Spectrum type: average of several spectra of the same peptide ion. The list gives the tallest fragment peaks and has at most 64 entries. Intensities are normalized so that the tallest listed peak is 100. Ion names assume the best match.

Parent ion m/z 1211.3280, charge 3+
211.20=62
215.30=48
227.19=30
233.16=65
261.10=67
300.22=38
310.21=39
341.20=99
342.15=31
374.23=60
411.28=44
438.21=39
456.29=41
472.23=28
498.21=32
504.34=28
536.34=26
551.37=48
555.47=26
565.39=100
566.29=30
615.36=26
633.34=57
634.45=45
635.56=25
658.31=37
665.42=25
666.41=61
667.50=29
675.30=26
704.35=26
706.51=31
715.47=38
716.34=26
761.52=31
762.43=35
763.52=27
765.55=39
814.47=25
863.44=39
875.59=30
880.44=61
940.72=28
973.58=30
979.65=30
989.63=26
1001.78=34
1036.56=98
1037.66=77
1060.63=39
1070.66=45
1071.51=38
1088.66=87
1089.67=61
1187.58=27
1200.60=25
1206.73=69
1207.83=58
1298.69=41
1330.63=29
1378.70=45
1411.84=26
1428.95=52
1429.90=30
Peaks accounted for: y5 565.39 | y6 +T 666.41 | y7 +V 765.55 | y8 +D 880.44 | y9 +V 979.65 | y10 +G 1036.56 | y12 +GI 1206.73 | y14 +GD 1378.70 | b2 +IT 215.30 | b7 762.43 | b8 +L 875.59 | b8++ 438.21 | b9 +N 989.63 | b10 +V 1088.66 | b13 +PEN 1428.95 | b24++ 1298.69 | b13-NH3 1411.84 | y5 13C 566.29 | y6 13C 667.50 | y10 13C 1037.66 | b10 13C 1089.67 | y12 13C 1207.83 | b13 13C 1429.90
Assignment: ITL(+6)QN(deam)GKLNVPENPIIPYIEGDGIGVDVTPAML(+6)K (prob. 0.90); else ITL(+6)QNGKLN(deam)VPENPIIPYIEGDGIGVDVTPAML(+6)K (prob. 0.10)
Calculated mass: 3630.9621 Da; Explained intensity: 43%; Order not fixed by the main ion series: I1-T2, L3-K7, P11-N13, P14-E20, G21-D22, G23-I24, P30-K34

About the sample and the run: The material is from Escherichia coli. The peptide ions were fragmented by HCD. Fragment m/z values are accurate only to about 0.5.